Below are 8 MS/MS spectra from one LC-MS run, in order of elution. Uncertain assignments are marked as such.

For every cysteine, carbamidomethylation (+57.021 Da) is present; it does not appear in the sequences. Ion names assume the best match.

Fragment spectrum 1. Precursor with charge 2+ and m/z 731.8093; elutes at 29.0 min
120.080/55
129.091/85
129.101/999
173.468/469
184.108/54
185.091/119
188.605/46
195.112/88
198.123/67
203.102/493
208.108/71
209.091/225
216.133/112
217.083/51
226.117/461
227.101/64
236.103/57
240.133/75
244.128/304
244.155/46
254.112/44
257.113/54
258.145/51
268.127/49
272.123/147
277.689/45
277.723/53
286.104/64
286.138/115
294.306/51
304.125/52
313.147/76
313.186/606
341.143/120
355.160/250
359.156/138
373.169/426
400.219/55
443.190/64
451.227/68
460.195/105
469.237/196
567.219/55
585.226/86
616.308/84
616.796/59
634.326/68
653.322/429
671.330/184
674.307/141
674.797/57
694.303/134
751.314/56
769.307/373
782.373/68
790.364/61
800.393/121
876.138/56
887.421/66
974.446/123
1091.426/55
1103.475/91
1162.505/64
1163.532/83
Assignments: 203.10: y2 +PS, 585.23: y5 +KSS[Phospho], 769.31: y7 +PS, 244.13: b2 +DK, 373.17: b3 +E, 460.20: b4 +S, 694.30: b6 +SF, 185.09: y2-18, 272.12: y3-98, 359.16: y4-98, 567.22: y5-18, 671.33: y7-98, 226.12: b2-18, 227.10: b2-17, 355.16: b3-18, 216.13: a2, 313.19: int. PSK, 400.22: int. PSKS, 120.08: immonium F
Candidates, best first:
1) DKESSFPSKSS[Phospho]PS, 0.75
2) DKESSFPSKS[Phospho]SPS, 0.25

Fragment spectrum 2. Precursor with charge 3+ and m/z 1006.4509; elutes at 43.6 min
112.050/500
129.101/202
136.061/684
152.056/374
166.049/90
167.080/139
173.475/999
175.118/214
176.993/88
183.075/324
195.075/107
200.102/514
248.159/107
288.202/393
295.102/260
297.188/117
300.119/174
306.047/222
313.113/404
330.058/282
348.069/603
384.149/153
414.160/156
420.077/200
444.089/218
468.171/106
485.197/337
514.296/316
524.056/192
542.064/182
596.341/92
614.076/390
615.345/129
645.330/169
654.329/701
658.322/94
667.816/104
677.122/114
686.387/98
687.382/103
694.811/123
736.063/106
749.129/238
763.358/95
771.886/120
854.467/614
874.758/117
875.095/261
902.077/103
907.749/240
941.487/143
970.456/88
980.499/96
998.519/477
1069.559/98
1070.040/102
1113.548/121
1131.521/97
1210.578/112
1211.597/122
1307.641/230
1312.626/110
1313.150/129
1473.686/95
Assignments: 175.12: y1 +R, 288.20: y2 +I, 514.30: y4 +PE, 615.35: y5 +T, 854.47: y8 +PAA, 998.52: y10 +GS, 1113.55: y11 +D, 1307.64: y13 +PP, 654.33: y13^2+, 200.10: b2 +AQ, 645.33: y13-18^2+, 183.08: b2-17, 297.19: int. PAK, 300.12: int. PSD, 414.16: int. PSDN, 485.20: int. PSDNA
Candidates, best first:
1) AQPSDNAPAKGNKS[Phospho]PS[Phospho]PPDGSPAATPEIR, 0.80
2) AQPS[Phospho]DNAPAKGNKS[Phospho]PSPPDGSPAATPEIR, 0.05

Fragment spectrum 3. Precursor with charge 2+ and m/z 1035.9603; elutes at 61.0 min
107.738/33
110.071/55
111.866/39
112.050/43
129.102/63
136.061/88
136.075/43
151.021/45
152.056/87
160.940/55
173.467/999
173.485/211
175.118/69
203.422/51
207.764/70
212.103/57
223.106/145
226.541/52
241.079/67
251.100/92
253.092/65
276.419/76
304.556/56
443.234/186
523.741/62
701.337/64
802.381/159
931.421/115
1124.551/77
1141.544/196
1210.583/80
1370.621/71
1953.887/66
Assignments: 175.12: y1 +R, 443.23: y4 +PNG, 701.34: y7 +SGN, 802.38: y8 +T, 931.42: y9 +E, 1141.54: y11 +PL, 251.10: b2 +SY, 1124.55: y11-17, 1210.58: y12-98, 223.11: a2, 212.10: int. GPG, 136.08: immonium Y
Candidates, best first:
1) SYLGPGSTS[Phospho]PLETSGNPNGR, 0.85
Modified residues: phosphorylation on S9
Chemical formula: C83H132N25O35P
Explained intensity: 35%
Bond coverage: 7 of 19

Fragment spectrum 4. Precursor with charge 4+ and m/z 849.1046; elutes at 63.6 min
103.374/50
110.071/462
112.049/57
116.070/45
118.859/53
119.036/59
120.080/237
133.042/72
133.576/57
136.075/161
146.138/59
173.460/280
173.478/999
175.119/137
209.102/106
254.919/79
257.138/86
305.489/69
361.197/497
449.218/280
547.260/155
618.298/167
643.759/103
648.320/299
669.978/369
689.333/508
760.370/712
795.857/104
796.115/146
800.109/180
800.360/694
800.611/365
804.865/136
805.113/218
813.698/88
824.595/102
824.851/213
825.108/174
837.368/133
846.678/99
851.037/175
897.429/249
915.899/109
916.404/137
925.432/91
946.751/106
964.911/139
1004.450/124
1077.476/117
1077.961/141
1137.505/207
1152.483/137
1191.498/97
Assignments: 175.12: y1 +R, 361.20: y2 +W, 547.26: y4 +GE, 618.30: y5 +A, 689.33: y6 +A, 760.37: y7 +A, 897.43: y8 +H, 449.22: y8^2+, 804.87: y14^2+, 669.98: y18^3+, 795.86: y14-18^2+, 964.91: b20-98^2+, 209.10: int. HA, 110.07: immonium H, 120.08: immonium F, 133.04: immonium C(cam), 136.08: immonium Y
Candidates, best first:
1) AGS[Phospho]RPQS[Phospho]PSGDADARGDAAVYCFHAAAGEWR, 0.55
2) AGSRPQS[Phospho]PS[Phospho]GDADARGDAAVYCFHAAAGEWR, 0.25
3) AGS[Phospho]RPQSPS[Phospho]GDADARGDAAVYCFHAAAGEWR, 0.10

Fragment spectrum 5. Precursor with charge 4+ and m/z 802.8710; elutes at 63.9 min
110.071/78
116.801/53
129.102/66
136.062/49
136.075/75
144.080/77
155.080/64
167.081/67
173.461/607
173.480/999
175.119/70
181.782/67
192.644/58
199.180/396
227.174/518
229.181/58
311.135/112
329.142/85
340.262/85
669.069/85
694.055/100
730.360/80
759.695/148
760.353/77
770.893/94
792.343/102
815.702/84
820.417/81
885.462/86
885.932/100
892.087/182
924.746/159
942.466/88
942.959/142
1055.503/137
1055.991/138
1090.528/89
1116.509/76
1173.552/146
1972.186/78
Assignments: 175.12: y1 +R, 770.89: y14^2+, 820.42: y15^2+ +V, 942.47: y17^2+ +DE, 1055.50: y19^2+ +PE, 227.17: b2 +LL, 340.26: b3 +L, 730.36: b7-18, 199.18: a2, 110.07: immonium H
Candidates, best first:
1) LLLPGSS[Phospho]PSS[Phospho]PEDEVKDREGDVTASHGLR, 0.35
2) LLLPGS[Phospho]S[Phospho]PSSPEDEVKDREGDVTASHGLR, 0.30
3) LLLPGS[Phospho]SPSS[Phospho]PEDEVKDREGDVTASHGLR, 0.10
4) LLLPGSS[Phospho]PS[Phospho]SPEDEVKDREGDVTASHGLR, 0.05

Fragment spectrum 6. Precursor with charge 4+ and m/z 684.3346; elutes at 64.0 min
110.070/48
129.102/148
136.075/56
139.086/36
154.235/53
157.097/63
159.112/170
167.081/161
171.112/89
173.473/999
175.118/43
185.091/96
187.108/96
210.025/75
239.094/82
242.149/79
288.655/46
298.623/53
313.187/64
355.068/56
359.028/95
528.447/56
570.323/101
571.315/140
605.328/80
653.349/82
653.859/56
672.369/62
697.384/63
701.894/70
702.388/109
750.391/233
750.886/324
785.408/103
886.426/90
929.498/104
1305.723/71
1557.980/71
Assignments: 175.12: y1 +R, 571.32: y5, 672.37: y6 +T, 929.50: y8 +EK, 570.32: y10^2+ +PL, 750.89: y13^2+ +PPS[Phospho], 886.43: y16^2+ +SPS, 187.11: b2 +VS, 1305.72: y12-98, 653.35: y12-98^2+, 701.89: y13-98^2+, 159.11: a2, 313.19: int. PSK
Candidates, best first:
1) VSPSKS[Phospho]PSLSPSPPS[Phospho]PLEKTPLGER, 0.40
2) VSPSKSPSLS[Phospho]PSPPS[Phospho]PLEKTPLGER, 0.15
3) VSPS[Phospho]KSPSLSPSPPS[Phospho]PLEKTPLGER, 0.10
4) VSPSKSPSLSPS[Phospho]PPS[Phospho]PLEKTPLGER, 0.10

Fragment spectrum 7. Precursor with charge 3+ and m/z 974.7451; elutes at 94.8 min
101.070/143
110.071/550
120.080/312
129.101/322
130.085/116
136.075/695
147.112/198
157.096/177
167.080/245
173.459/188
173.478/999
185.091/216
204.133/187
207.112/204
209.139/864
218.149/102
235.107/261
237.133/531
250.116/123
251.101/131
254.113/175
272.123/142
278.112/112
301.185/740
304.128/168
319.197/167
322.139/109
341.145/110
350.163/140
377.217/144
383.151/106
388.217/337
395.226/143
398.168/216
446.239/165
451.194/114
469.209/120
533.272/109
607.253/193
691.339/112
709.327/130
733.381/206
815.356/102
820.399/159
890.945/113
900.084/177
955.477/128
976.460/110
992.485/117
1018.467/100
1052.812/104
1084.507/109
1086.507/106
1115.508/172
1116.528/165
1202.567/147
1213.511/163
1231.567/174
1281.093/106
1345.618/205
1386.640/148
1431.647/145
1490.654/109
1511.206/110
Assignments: 147.11: y1 +K, 204.13: y2 +G, 301.19: y3 +P, 388.22: y4 +S, 733.38: y7 +PTF, 1213.51: y11, 607.25: y11^2+, 235.11: b2 +AY, 322.14: b3 +S, 129.10: y1-18, 130.09: y1-17, 1018.47: y10-98, 1202.57: y12-98, 1386.64: y14-98, 890.95: y18-98^2+, 304.13: b3-18, 207.11: a2, 254.11: int. SPS-18, 272.12: int. SPS, 395.23: int. PPLS, 398.17: int. SYF, 469.21: int. SYFA, 120.08: immonium F, 136.08: immonium Y
Candidates, best first:
1) AYSYFASSS[Phospho]PPLSPSSPSES[Phospho]PTFSPGK, 0.35
2) AYSYFAS[Phospho]SSPPLSPSSPSES[Phospho]PTFSPGK, 0.15
3) AYSYFASSSPPLS[Phospho]PSSPSES[Phospho]PTFSPGK, 0.10
4) AYSYFASS[Phospho]SPPLSPSSPSES[Phospho]PTFSPGK, 0.10

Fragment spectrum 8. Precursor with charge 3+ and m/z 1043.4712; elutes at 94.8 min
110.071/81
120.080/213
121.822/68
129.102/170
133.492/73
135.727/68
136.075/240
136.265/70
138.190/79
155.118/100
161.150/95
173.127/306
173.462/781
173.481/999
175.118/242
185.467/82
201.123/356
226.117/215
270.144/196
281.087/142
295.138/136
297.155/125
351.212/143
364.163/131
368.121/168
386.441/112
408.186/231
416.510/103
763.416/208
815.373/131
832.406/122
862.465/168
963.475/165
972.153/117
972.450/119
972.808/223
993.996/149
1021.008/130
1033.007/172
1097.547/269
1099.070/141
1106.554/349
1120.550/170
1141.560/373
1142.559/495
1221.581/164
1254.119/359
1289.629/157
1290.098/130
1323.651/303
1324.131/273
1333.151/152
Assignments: 175.12: y1 +R, 763.42: y6, 862.47: y7 +V, 1120.55: y9 +EE, 1141.56: y20^2+, 1254.12: y22^2+ +PQ, 201.12: b2 +SL, 368.12: b3 +S[Phospho], 1033.01: y18-18^2+, 1097.55: y19-17^2+, 270.14: b3-98, 173.13: a2, 297.16: int. PQA, 351.21: int. PPR, 120.08: immonium F
Candidates, best first:
1) SLS[Phospho]SS[Phospho]PQAQPPRPAELSDEEVAELFQR, 0.55
2) S[Phospho]LSSS[Phospho]PQAQPPRPAELSDEEVAELFQR, 0.10
3) SLS[Phospho]S[Phospho]SPQAQPPRPAELSDEEVAELFQR, 0.10
4) SLSS[Phospho]S[Phospho]PQAQPPRPAELSDEEVAELFQR, 0.05

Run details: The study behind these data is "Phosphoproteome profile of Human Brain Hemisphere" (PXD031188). The sample analysed here came from Homo sapiens. Phosphoproteome map of neuroanatomical regions of the human brain, comparing left and right hemispheres and regions. Tissue from each region and hemisphere was phospho-enriched and analysed by label-free LC-MS/MS. Sample details: material: brain, frontal cortex; hemisphere: left; extract: TiO2 phosphopeptide enrichment. The peptides come from proteins digested with trypsin. MS instrument: Orbitrap Fusion | fragmentation: HCD.